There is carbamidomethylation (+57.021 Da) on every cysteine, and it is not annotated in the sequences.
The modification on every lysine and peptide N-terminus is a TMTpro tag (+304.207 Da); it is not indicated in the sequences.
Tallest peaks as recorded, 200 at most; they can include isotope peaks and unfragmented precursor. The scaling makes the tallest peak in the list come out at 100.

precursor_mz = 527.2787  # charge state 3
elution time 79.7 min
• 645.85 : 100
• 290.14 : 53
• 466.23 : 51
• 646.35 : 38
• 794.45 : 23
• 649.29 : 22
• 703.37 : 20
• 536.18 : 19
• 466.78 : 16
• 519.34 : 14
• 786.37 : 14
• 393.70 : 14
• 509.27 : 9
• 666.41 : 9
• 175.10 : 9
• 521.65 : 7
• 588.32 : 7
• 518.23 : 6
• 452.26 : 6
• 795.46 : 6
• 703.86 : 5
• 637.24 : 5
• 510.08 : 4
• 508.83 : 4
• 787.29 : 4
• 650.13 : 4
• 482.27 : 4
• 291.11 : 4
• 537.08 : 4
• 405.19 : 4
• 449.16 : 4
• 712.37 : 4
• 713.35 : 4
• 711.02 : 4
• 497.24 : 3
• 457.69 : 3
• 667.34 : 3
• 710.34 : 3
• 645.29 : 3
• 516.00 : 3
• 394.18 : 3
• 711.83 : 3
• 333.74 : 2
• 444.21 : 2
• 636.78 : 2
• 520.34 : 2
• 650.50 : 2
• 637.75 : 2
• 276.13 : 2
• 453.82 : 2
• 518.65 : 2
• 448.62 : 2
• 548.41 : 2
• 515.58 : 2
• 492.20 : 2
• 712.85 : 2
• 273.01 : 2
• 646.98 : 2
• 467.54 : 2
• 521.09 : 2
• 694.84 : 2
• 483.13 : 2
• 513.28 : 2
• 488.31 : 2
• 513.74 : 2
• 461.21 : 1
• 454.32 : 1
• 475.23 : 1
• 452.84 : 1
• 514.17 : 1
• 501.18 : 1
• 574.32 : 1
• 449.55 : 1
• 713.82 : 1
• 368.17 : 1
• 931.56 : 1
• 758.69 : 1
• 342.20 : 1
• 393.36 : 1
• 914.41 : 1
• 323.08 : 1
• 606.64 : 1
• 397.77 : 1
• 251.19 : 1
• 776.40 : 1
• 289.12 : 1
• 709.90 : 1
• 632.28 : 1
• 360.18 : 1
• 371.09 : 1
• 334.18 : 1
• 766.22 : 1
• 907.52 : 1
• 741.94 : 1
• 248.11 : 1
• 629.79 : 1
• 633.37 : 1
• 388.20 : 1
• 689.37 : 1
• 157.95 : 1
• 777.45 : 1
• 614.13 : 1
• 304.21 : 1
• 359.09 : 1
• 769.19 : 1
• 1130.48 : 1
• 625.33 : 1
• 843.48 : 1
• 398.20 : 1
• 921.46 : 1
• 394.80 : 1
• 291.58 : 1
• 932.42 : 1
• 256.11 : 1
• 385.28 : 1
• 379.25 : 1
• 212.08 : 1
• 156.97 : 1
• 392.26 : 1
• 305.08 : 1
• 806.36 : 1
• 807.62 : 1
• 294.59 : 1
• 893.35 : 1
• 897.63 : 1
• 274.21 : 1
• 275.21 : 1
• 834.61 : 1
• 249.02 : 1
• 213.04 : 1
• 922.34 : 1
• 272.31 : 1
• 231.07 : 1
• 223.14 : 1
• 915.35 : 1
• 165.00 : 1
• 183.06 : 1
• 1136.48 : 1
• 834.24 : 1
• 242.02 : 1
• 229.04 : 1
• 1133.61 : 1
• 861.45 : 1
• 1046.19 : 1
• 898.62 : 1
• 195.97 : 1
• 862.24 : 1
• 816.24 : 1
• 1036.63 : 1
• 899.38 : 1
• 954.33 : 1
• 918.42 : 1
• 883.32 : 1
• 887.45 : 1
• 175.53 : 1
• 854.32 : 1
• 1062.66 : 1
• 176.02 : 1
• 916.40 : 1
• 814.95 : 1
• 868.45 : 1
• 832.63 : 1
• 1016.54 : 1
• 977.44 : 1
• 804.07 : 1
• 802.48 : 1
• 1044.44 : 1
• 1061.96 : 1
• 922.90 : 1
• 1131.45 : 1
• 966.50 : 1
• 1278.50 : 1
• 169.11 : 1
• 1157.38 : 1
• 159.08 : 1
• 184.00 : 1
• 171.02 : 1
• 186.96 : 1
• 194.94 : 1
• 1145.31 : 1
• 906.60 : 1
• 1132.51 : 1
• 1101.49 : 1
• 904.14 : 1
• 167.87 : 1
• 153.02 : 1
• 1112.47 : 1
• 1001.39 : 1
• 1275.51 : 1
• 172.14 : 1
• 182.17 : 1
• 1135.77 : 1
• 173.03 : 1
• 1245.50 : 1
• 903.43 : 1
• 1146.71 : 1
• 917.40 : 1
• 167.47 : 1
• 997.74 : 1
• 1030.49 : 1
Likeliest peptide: TLFQHLMDDR
Confidence: 0.99
Mods: only the fixed ones
Chemical formula: C63[13C]7H111N17[15N]2O20S
Cleavages seen: 8 of 9
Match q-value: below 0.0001
From protein: Phosphate-specific transport system accessory protein PhoU (KY5_3738, A0A291QB74)
Protein positions: 163-172
Observed mass: 1578.814 Da
Fragment assignments:
  645.85 b8^2
  290.14 y2
  466.23 b5^2
  794.45 b4
  649.29 y5
  703.37 b9^2
  536.18 y4
  519.34 b2
  786.37 y6
  393.70 y6^2
  666.41 b3
  175.10 y1
  518.23 y4-18
  795.46 b4+i
  787.29 y6+i
  650.13 y5+i
  537.08 y4+i
  405.19 y3
  667.34 b3+i
  520.34 b2+i

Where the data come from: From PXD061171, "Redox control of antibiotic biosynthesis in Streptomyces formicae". Organism of origin: Streptomyces formicae. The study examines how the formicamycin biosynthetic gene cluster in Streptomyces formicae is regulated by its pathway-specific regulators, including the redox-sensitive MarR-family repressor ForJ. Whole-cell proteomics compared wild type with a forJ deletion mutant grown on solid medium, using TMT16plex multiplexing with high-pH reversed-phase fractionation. Sample conditions: material: whole-cell biomass; medium: SFM agar; time: 5 days growth. The proteins had been digested by trypsin. Tandem mass spectra were obtained on Orbitrap Eclipse by means of CID fragmentation. Fragments were measured at unit resolution, so match them within 0.5 m/z.